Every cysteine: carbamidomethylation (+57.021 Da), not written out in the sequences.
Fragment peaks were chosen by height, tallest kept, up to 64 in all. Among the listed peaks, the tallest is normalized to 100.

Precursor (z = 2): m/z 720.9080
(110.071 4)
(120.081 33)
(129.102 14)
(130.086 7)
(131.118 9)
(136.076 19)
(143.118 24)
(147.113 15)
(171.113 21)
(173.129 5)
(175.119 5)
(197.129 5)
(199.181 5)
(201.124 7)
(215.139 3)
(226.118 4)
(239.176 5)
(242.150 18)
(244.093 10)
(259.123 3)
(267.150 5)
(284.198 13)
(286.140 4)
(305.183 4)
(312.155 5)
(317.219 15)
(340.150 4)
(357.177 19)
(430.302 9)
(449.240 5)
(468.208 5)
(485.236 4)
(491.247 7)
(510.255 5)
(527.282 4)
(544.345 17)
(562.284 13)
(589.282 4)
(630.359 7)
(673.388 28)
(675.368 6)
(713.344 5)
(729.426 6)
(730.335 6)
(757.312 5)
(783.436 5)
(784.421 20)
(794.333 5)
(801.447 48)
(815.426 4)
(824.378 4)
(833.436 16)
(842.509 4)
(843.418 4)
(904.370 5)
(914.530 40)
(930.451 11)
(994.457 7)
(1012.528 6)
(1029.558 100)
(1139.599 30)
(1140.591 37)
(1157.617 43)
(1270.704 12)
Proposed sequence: GLLQDIQENLGIK (secure, 99%)
Modified residues: none | Molecular formula: C63H109N17O21 | Monoisotopic mass: 1439.7984 Da | Intensity explained: 68% | Precursor neutral mass: 1439.801 Da | Cleavage: one end was not made by the enzyme | Stretches of unproven order: G1-L2, G11-I12
Fragment ions: 147.11 is y1 | 317.22 is y3 | 430.30 is y4 | 544.35 is y5 | 673.39 is y6 | 801.45 is y7 | 914.53 is y8 | 1029.56 is y9 | 1157.62 is y10 | 1270.70 is y11 | 171.11 is b2 | 284.20 is b3 | 527.28 is b5 | 129.10 is y1-H2O | 130.09 is y1-NH3 | 783.44 is y7-H2O | 784.42 is y7-NH3 | 1012.53 is y9-NH3 | 1139.60 is y10-H2O | 1140.59 is y10-NH3 | 510.26 is b5-NH3 | 143.12 is a2 | 242.15 is int LQ | 244.09 is int QD | 357.18 is int LQD | 485.24 is int QDIQ

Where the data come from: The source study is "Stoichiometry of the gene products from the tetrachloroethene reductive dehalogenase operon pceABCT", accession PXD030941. The digestion used trypsin. Note that the instrument was Orbitrap Exploris 480.